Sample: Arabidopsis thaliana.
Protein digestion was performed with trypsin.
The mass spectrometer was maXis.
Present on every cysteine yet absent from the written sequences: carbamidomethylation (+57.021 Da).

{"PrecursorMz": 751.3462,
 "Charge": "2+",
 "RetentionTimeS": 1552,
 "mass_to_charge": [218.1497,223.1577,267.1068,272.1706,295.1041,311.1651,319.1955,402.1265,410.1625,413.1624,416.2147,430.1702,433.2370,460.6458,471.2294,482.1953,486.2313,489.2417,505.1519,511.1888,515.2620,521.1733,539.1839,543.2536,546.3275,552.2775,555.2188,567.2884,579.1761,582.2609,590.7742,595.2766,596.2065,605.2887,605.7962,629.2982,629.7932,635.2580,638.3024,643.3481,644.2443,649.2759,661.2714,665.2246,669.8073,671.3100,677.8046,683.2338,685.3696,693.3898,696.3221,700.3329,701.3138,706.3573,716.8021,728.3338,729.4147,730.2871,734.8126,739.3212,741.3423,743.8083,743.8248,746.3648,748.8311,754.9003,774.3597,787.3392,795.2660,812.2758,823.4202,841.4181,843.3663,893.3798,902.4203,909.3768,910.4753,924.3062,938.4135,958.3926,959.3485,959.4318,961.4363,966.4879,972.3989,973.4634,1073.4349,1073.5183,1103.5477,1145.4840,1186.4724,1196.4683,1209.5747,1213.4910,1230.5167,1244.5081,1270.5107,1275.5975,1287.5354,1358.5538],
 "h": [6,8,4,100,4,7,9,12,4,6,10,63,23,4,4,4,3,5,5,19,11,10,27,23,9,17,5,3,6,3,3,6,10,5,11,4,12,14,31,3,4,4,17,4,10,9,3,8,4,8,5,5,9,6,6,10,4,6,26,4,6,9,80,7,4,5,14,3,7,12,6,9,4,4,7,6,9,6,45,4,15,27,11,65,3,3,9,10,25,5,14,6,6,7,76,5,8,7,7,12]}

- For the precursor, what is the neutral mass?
  1500.678 Da, found by subtracting 1.00728 from the m/z and multiplying the difference by 2.

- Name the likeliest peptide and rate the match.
  YEHLGQLCNDPR
How sure: 0.99

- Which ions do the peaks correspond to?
  272.1706 -> y2+, 430.1702 -> b3+, 515.2620 -> a4+, 543.2536 -> b4+, 582.2609 -> b5-H2O+, 605.2887 -> y10++, 644.2443 -> y5-NH3+, 661.2714 -> y5+, 669.8073 -> y11++, 728.3338 -> b6+, 774.3597 -> y6+, 841.4181 -> b7+, 959.4318 -> y8+, 1209.5747 -> y10+, 1213.4910 -> b10-NH3+, 1230.5167 -> b10+

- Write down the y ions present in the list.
  y2, y5, y6, y8, y10 and y11.

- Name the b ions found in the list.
  b3, b4, b6, b7 and b10.